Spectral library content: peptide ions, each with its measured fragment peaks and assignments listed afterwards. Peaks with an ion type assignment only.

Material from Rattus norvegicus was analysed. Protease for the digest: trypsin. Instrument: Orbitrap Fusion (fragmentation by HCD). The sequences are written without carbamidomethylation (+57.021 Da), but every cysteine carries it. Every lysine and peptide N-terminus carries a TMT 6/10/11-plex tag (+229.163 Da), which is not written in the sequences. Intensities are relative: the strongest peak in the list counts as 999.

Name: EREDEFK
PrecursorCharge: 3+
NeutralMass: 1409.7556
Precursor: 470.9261
mz        intensity Ion
-----------------------------
230.170   999       cleaved tag
376.276   682       y1
380.196   653       b4^2
627.324   331       b3-NH3
120.081   317       imm(F)
523.344   305       y2
742.356   218       b4-NH3
498.287   189       b2-NH3
652.386   174       y3
359.213   157       b1
331.218   100       a1
258.160   99        b2^2
871.399   89        b5-NH3
767.414   86        y4
444.716   82        b5^2
759.382   82        b4
634.375   72        y3-H2O
END
Conf.: 0.99

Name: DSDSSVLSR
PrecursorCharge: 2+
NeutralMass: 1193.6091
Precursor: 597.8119
mz        intensity Ion
-----------------------------
721.321   999       b5
648.368   835       y6
850.426   592       y8
820.390   560       b6
547.257   545       b3
175.119   539       y1
703.311   422       b5-H2O
792.395   318       a6
588.807   280       precursor-H2O^2
634.289   250       b4
245.125   245       y2-NH3
693.326   239       a5
345.198   221       b1
230.170   220       cleaved tag
933.473   186       b7
158.092   180       y1-NH3
802.379   179       b6-H2O
358.209   139       y3-NH3
262.151   118       y2
630.358   111       y6-H2O
616.278   93        b4-H2O
375.236   92        y3
256.129   87        SSV-H2O internal
432.230   82        b2
832.416   78        y8-H2O
763.395   74        y7
561.336   69        y5
474.304   61        y4
404.235   55        a2
201.123   43        LS internal
905.479   39        a7
606.294   32        a4
244.141   32        y2-H2O
274.140   31        SSV internal
173.129   28        LS-CO internal
END
Conf.: 0.99

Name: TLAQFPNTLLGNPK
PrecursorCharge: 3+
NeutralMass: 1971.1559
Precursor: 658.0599
mz        intensity Ion
-----------------------------
643.398   999       b4
473.329   959       y2
790.467   859       b5
515.340   359       b3
295.140   320       PNT-H2O internal
230.170   259       cleaved tag
376.277   238       y1
757.478   206       y5
444.303   205       b2
212.103   204       PN internal
762.472   198       a5
120.081   195       imm(F)
313.151   192       PNT internal
615.404   124       a4
331.218   86        b1
587.372   86        y3
237.168   81        y2^2
1084.599  74        b8-H2O
1001.562  67        b7
285.156   66        LGN internal
216.098   57        NT internal
1102.609  51        b8
773.441   38        b5-NH3
269.125   38        GNP internal
184.108   36        PN-CO internal
416.307   34        a2
870.561   32        y6
198.087   30        NT-H2O internal
627.367   29        y4-NH3
487.345   27        a3
570.346   21        y3-NH3
303.223   17        a1
END
Conf.: 0.99